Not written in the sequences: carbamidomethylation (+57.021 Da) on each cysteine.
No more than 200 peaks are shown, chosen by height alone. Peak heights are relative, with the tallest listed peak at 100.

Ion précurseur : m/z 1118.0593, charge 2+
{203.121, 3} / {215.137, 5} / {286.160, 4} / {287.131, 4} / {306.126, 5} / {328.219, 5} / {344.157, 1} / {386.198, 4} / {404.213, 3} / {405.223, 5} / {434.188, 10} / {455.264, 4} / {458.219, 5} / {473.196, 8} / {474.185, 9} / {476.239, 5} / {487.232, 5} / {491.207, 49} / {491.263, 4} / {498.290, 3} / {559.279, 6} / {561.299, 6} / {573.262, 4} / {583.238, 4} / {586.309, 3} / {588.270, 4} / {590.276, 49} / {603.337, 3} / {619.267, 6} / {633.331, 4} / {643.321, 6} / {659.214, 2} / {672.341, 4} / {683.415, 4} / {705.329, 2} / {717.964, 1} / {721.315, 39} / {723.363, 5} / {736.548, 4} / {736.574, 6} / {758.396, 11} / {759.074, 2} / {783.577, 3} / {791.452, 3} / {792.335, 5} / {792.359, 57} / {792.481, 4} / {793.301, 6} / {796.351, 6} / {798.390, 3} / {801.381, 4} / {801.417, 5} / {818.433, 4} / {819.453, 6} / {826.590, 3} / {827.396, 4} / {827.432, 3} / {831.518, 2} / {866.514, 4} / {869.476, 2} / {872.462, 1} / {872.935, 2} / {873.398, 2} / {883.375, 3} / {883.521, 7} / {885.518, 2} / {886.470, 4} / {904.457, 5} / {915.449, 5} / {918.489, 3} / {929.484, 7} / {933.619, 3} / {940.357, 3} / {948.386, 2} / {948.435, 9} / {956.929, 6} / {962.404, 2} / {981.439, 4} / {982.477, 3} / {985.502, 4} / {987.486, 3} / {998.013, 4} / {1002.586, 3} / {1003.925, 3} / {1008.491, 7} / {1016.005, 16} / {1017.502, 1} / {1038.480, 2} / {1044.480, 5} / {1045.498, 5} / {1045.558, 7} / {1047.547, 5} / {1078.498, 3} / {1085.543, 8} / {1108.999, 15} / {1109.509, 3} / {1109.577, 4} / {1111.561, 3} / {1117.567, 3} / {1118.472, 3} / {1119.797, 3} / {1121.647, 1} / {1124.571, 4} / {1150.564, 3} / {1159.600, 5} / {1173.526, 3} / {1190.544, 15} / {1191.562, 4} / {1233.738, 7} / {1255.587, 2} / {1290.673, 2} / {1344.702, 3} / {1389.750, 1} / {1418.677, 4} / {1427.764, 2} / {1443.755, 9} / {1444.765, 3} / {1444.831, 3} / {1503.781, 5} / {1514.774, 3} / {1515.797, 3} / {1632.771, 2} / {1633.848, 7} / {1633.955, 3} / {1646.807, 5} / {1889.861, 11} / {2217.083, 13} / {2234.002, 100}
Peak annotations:
y3	306.126
y4	434.188
y5	491.207
y6	590.276
y7	721.315
y8	792.359
y10	948.435
y12	1190.544
y16	1632.771
b2	215.137
b3	328.219
b6	603.337
b8	818.433
b10	1045.558
b11	1159.600
b14	1443.755
b15	1514.774
y5-H2O	473.196
y5-NH3	474.185
y6-NH3	573.262
y9-H2O	873.398
y12-NH3	1173.526
y19-H2O	1889.861
b5-H2O	498.290
b7-H2O	672.341
b8-NH3	801.381
int(SQQ)	344.157
b14 iso1	1444.765
Assignment: TLISTSSQQVNQGVAMVGQTGE
Estimated probability: 0.90
Modifications: none
Theoretical neutral mass: 2234.0849 Da
Precursor mass error: +8.6 ppm
Intensity explained: 39%
Bonds covered: 13 of 21
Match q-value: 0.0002
Protein: Methyl-accepting chemotaxis protein (CCNA_00348, A0A0H3C535)
Measured neutral mass: 2234.104 Da

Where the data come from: The analysed material came from Caulobacter vibrioides NA1000. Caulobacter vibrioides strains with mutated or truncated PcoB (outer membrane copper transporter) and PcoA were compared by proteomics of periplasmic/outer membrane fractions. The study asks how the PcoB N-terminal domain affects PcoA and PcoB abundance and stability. Experimental condition: strain: NA1000; medium: PYE. Protein cleavage by trypsin. The instrument used was timsTOF Pro.